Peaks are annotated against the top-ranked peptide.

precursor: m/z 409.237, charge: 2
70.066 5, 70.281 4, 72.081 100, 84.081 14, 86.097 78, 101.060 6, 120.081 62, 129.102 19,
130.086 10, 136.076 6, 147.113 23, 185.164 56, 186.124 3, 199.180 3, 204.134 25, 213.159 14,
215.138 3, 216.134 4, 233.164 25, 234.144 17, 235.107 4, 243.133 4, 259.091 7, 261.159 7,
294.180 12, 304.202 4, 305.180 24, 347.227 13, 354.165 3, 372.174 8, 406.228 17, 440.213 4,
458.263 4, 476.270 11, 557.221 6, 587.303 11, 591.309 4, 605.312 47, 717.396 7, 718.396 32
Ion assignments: [(147.113, "y1"), (234.144, "y2"), (347.227, "y3"), (476.270, "y4"), (605.312, "y5"), (718.396, "y6"), (213.159, "b2"), (129.102, "y1-H2O"), (130.086, "y1-NH3"), (216.134, "y2-H2O"), (458.263, "y4-H2O"), (587.303, "y5-H2O"), (185.164, "a2"), (215.138, "internal-LE-CO"), (243.133, "internal-LE"), (259.091, "internal-EE"), (354.165, "internal-LEE-H2O"), (372.174, "internal-LEE"), (72.081, "imm. V"), (84.081, "imm. K-NH3"), (86.097, "imm. L/I")]
Suggested sequence: VLEELSK
Estimated probability: 0.60
Not ruled out: VLEEISK [0.40]

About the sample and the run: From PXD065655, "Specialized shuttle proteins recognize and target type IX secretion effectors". organism=Flavobacterium johnsoniae. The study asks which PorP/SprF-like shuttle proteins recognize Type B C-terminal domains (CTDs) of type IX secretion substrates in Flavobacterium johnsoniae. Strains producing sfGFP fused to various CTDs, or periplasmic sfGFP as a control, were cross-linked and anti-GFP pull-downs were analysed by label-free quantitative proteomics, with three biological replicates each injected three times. Sample conditions: strain: CJ1827 (streptomycin-resistant derivative of ATCC 17061); material: cell lysate; medium: Casitone Yeast Extract (CYE); extract: anti-GFP co-immunoprecipitation after DSSO cross-linking. The proteins were cleaved with trypsin. The experiment used Q Exactive Plus as its mass spectrometer. Peaks come from MaxQuant's processed lists, in which most multiply charged fragments are given as 1+.